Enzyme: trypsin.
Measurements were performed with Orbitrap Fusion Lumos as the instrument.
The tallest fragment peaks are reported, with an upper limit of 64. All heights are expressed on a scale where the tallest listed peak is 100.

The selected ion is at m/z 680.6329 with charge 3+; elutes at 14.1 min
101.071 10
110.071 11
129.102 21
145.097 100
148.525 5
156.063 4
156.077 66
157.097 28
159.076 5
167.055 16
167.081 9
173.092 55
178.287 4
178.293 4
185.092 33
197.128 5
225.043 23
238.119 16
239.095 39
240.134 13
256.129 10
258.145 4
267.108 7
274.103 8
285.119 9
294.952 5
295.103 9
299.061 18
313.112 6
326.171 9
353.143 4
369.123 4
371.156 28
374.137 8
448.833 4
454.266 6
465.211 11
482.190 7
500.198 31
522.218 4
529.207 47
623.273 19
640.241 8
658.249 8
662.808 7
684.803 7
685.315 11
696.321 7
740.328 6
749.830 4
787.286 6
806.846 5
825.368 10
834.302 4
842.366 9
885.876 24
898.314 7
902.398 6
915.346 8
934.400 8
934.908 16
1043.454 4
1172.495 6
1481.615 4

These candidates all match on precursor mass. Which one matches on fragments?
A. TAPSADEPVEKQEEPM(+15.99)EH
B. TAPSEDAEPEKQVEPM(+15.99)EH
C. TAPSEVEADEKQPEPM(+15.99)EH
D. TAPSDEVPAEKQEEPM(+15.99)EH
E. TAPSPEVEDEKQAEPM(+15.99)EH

A.

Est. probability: 99%
Peaks accounted for:
y1	156.077
y2	285.119
y4	529.207
y5	658.249
y6	787.286
y7	915.346
y8	1043.454
y8++	522.218
y9	1172.495
y11++	684.803
y13++	806.846
y14++	842.366
y15++	885.876
y16++	934.400
y16+++	623.273
b2	173.092
y2-H2O	267.108
y4-CH4SO	465.211
y5-H2O	640.241
y7-NH3	898.314
y12-H2O++	740.328
y16-CH4SO++	902.398
a2	145.097
PS-CO internal	157.097
SA internal	159.076
PS-H2O internal	167.081
PS internal	185.092
PV internal	197.128
APS-H2O internal	238.119
EK-H2O internal	240.134
APS internal	256.129
EK internal	258.145
SAD internal	274.103
EPV internal	326.171
PSAD internal	371.156
EPM(+15.99) internal	374.137
PVEK internal	454.266
PSADE internal	500.198
immonium Q	101.071
immonium H	110.071
y16++ iso1	934.908